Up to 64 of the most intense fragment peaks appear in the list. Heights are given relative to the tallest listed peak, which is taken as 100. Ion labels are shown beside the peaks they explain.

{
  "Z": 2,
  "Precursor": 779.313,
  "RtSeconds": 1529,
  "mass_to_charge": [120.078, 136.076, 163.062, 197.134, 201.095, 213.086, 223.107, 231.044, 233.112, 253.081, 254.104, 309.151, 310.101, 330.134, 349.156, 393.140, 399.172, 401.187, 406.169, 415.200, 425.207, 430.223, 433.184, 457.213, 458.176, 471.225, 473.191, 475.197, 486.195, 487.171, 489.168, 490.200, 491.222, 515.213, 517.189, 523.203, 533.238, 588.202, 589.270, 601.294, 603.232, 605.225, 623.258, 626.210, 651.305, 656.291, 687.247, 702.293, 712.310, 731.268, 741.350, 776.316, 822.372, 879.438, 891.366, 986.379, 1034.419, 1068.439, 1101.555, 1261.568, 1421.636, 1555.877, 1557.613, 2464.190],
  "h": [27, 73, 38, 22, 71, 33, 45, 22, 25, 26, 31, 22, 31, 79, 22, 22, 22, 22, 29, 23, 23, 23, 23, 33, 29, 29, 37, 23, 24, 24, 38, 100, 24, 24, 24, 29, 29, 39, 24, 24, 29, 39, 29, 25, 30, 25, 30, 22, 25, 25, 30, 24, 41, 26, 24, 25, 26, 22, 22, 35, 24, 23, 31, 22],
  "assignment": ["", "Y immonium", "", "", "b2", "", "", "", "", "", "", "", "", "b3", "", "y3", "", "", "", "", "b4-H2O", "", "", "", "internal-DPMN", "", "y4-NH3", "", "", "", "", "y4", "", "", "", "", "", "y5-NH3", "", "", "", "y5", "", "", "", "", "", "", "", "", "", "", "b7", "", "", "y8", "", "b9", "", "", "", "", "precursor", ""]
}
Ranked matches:
  AEELESYMDPMNE [confident]
Elemental formula: C64H96N14O27S2; Calculated monoisotopic mass: 1556.6011 Da; Explained intensity: 32%; Protein match: 45 kDa calcium-binding protein (SDF4, Q9BRK5); Residues: 300-312

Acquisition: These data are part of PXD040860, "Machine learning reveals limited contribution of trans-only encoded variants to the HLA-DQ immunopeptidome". The sample comes from Homo sapiens. The sample: run type: fraction series; strain: IHW09061; material: HLA-homozygous B lymphoblastoid cells; medium: RPMI with 15% fetal bovine serum and sodium pyruvate; extract: HLA-DQ-bound peptides (SPVL3 antibody affinity eluate); fraction: RP-HPLC fraction 22. The peptides under study were measured in the absence of a protease digestion step. The experiment used TripleTOF 5600 as its mass spectrometer.